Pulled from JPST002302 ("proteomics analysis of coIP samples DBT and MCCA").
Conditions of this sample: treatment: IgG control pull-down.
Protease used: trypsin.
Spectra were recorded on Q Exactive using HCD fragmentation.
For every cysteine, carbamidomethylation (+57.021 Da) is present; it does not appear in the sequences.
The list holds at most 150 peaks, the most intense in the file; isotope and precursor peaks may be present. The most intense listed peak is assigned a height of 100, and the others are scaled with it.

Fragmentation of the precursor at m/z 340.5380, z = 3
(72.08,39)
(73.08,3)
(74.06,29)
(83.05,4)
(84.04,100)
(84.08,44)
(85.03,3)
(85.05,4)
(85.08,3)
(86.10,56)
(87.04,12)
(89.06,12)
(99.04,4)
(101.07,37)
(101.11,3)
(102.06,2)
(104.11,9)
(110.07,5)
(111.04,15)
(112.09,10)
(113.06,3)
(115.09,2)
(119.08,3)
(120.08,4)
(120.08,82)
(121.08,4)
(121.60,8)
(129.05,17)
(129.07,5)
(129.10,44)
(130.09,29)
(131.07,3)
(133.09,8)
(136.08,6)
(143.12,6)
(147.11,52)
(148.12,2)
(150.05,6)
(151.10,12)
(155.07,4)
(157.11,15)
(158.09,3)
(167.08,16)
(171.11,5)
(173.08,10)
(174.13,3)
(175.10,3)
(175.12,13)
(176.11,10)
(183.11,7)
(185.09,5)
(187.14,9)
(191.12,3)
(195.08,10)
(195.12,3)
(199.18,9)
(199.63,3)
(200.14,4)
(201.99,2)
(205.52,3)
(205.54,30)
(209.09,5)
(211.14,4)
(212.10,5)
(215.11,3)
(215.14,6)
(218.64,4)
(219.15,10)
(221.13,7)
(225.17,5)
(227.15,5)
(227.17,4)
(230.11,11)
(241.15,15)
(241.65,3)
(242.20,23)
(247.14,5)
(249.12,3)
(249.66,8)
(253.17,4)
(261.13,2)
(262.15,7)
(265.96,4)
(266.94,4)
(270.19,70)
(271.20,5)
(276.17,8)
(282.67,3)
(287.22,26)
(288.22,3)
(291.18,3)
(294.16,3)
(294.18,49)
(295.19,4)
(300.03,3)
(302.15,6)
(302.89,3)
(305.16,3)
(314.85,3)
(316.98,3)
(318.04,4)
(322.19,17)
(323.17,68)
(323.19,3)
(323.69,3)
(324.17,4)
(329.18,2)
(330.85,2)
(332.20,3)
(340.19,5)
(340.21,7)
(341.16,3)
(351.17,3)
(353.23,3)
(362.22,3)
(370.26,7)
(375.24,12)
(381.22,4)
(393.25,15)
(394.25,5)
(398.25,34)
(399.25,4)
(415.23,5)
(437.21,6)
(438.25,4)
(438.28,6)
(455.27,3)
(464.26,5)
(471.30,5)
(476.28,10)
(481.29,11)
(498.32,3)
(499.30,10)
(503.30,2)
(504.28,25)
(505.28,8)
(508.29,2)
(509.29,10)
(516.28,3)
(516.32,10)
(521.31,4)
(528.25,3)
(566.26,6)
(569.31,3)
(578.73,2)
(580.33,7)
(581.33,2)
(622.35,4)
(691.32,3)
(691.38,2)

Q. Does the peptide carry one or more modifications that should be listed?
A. The answer is no.

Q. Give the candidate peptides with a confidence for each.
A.
#1 RLQTQVFK [almost certain]

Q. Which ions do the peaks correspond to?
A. 72.08 V immonium | 73.08 V immonium M+1 | 74.06 y1 2+ | 84.04 Q-NH3 immonium | 84.08 K-NH3 immonium | 85.05 Q-NH3 immonium M+1 | 85.08 K-NH3 immonium M+1 | 86.10 L/I immonium | 101.07 Q immonium | 101.11 K immonium | 112.09 R-NH3 immonium | 120.08 F immonium | 121.08 F immonium M+1 | 129.10 y1-H2O | 130.09 y1-NH3 | 147.11 y1 | 148.12 y1 M+1 | 191.12 b3-NH3 2+ | 199.63 b3 2+ | 241.15 b4-H2O 2+ | 241.65 b4-H2O 2+ M+1 | 242.20 a2 | 253.17 b2-NH3 | 270.19 b2 | 271.20 b2 M+1 | 276.17 y2-H2O | 294.18 y2 | 295.19 y2 M+1 | 329.18 int. TQV | 370.26 a3 | 375.24 y3-H2O | 381.22 b3-NH3 | 393.25 y3 | 394.25 y3 M+1 | 398.25 b3 | 399.25 b3 M+1 | 471.30 a4 | 481.29 b4-H2O | 499.30 b4 | 503.30 y4-H2O | 504.28 y4-NH3 | 505.28 y4-NH3 M+1 | 521.31 y4 | 622.35 y5

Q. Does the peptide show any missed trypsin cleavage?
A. The peptide has 1, after R1.

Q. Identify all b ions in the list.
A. b2, b3 and b4.